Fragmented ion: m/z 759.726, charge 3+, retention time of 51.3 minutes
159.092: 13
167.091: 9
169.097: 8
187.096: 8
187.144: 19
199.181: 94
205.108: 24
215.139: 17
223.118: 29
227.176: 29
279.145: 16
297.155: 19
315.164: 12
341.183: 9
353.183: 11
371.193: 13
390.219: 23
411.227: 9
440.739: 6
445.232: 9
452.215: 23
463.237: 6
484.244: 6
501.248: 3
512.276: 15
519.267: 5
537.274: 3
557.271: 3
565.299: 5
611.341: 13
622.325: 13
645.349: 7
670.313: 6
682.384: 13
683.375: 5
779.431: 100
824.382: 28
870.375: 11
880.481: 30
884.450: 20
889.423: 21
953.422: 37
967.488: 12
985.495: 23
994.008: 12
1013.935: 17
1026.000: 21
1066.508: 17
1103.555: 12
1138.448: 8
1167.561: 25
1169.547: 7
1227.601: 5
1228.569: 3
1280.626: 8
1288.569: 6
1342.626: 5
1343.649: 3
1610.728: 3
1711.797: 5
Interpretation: IIPDKTNNTLTIEDSGIGM[Oxidation]TK (confidence 90%)
Modified residues: oxidation on M19
Theoretical neutral mass: 2276.1570 Da
Backbone bonds with an ion: 9 of 20
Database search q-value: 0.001
Protein's organism: Plasmodium falciparum
Peak annotations: 199.181 -> a2 | 227.176 -> b2 | 315.164 -> int. SGIG | 341.183 -> int. PDK | 452.215 -> y4 | 565.299 -> y5 | 622.325 -> y6 | 670.313 -> int. PDKTNN | 824.382 -> y8 | 889.423 -> y9-CH4SO | 953.422 -> y9 | 994.008 -> y19-CH4SO++ | 1026.000 -> y19++ | 1066.508 -> y10 | 1103.555 -> y11-CH4SO | 1167.561 -> y11 | 1280.626 -> y12

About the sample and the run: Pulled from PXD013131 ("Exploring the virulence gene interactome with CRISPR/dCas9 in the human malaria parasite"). The origin of the sample is Plasmodium falciparum 3D7. The study identifies proteins associated with var virulence gene regulatory elements in Plasmodium falciparum by targeting a tagged, catalytically inactive Cas9 to var promoters or introns, cross-linking, and immunoprecipitating chromatin for label-free proteomics. A non-targeted dCas9 strain served as background control, with replicate immunoprecipitations per strain. Formaldehyde cross-linked ring-stage parasites, nuclear chromatin sonicated, anti-HA immunoprecipitation of dCas9-3HA, on-bead trypsin/LysC digestion, C18 StageTip desalting; nanoLC-MS/MS data-dependent label-free on Q Exactive HF-X. Sample conditions: strain: 3D7. The digesting enzyme was trypsin. Fragment spectra were generated by HCD and measured on Q Exactive HF-X.